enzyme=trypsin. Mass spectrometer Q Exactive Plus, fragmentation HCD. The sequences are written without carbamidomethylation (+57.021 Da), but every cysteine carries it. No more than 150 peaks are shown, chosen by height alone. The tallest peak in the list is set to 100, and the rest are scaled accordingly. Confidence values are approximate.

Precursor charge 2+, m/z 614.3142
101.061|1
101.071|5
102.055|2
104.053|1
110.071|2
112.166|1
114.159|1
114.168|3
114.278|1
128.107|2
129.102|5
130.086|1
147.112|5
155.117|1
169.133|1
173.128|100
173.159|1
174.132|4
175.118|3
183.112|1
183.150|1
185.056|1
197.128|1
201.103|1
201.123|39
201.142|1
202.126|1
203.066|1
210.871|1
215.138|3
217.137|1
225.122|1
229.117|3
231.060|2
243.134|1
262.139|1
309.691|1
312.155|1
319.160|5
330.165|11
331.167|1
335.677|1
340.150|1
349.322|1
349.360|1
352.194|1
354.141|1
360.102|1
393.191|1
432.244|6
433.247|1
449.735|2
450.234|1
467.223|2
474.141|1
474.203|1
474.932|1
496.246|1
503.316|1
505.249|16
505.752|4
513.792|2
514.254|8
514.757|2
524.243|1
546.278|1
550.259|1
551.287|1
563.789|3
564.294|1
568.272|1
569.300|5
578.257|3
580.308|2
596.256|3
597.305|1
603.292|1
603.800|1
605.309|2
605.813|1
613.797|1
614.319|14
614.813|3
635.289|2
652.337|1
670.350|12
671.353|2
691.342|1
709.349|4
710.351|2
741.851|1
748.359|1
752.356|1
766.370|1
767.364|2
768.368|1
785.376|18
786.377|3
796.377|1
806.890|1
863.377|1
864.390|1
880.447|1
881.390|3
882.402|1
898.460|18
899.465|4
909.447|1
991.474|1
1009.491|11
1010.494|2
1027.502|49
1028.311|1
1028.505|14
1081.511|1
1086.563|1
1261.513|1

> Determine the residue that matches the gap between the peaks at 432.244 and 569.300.
Gap 137.056: histidine (H), residue mass 137.059.

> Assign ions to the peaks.
147.112 y1, 262.139 y2, 319.160 y3, 432.244 y4, 569.300 y5, 670.350 y6, 335.677 y6^2+, 785.376 y7, 393.191 y7^2+, 898.460 y8, 449.735 y8^2+, 1027.502 y9, 514.254 y9^2+, 563.789 y10^2+, 201.123 b2, 330.165 b3, 796.377 b7, 1081.511 b10, 129.102 y1-H2O, 130.086 y1-NH3, 551.287 y5-H2O, 652.337 y6-H2O, 767.364 y7-H2O, 880.447 y8-H2O, 1009.491 y9-H2O, 505.249 y9-H2O^2+, 183.112 b2-H2O, 312.155 b3-H2O, 173.128 a2, 605.309 prec-H2O^2+, 215.138 internal EL-CO, 225.122 internal EL-H2O, 229.117 internal VE, 243.134 internal EL, 352.194 internal THL, 354.141 internal DTH, 467.223 internal LDTH, 102.055 E immonium, 110.071 H immonium, 174.132 a2 M+1, 202.126 b2 M+1, 331.167 b3 M+1, 433.247 y4 M+1, 450.234 y8^2+ M+1, 505.752 y9-H2O^2+ M+1, 514.757 y9^2+ M+1, 564.294 y10^2+ M+1, 605.813 prec-H2O^2+ M+1, 671.353 y6 M+1, 768.368 y7-H2O M+1, 786.377 y7 M+1, 899.465 y8 M+1, 1010.494 y9-H2O M+1, 1028.505 y9 M+1

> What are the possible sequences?
  TVELDTHLGDK - very strong

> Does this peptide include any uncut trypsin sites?
It has none.

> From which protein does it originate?
Gelsolin-like domain-containing protein (Mp_7g09750, A0AAF6BXV9), residues 82 to 92; it is shared, with other genes numbering 1.

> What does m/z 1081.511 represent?
You are looking at b10 at m/z 1081.511, which corresponds to the first 10 residues (TVELDTHLGD), charge 1+.